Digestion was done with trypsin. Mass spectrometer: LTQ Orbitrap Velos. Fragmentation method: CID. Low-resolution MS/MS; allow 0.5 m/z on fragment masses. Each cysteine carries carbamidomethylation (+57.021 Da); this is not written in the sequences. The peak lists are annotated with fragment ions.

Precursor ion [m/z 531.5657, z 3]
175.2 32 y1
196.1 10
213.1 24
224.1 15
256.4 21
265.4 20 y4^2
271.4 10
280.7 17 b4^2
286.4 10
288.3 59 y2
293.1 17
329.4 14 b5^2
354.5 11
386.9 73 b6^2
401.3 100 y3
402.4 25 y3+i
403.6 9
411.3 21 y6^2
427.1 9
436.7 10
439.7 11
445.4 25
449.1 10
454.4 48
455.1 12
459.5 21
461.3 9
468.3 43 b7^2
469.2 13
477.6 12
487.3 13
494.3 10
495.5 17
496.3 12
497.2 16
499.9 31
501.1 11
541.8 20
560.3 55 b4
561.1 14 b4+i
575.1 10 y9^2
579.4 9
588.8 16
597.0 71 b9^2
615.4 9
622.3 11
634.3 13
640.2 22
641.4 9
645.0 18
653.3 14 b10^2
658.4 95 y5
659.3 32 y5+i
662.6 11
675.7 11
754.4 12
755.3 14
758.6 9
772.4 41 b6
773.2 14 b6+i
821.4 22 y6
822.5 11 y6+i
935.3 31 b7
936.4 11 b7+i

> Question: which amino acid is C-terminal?
Arginine, written R.

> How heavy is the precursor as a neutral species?
1591.675 Da, where the mass equals 3 times (m/z − 1.00728).

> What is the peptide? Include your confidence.
CM(ox)HDPDYEQLLR (confidence 0.98)

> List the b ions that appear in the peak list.
b4, b5, b6, b7, b9 and b10.